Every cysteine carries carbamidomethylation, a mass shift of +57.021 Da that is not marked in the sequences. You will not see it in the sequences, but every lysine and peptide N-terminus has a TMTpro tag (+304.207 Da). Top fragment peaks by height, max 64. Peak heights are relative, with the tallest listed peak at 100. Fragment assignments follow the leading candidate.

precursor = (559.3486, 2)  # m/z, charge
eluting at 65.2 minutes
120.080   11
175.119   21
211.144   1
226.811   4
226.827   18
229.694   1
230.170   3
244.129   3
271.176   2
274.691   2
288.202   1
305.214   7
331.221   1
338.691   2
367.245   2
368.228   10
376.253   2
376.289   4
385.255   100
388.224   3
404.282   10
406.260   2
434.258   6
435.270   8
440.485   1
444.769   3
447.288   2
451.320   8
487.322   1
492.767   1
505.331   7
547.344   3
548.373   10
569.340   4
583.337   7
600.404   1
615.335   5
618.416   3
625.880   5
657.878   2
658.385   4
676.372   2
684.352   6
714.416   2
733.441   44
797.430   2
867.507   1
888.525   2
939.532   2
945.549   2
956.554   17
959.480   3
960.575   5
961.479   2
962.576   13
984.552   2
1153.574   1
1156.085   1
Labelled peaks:
m/z 175.12: y1
m/z 288.20: y2
m/z 385.26: y3
m/z 714.42: y6
m/z 404.28: b1
m/z 505.33: b2
m/z 618.42: b3
m/z 733.44: b4
m/z 271.18: y2-NH3
m/z 367.25: y3-H2O
m/z 368.23: y3-NH3
m/z 487.32: b2-H2O
m/z 600.40: b3-H2O
m/z 376.29: a1
m/z 211.14: internal PL
m/z 305.21: cleaved tag
Match: VTLDPLR
Conf.: 98%
Calculated monoisotopic mass: 1116.6827 Da | Explained intensity: 55% | Bond coverage: 6 of 6 | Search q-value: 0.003 | Precursor neutral mass: 1116.683 Da | Order taken from the database: none

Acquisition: The sample was digested using trypsin. MS instrument: Orbitrap Fusion Lumos.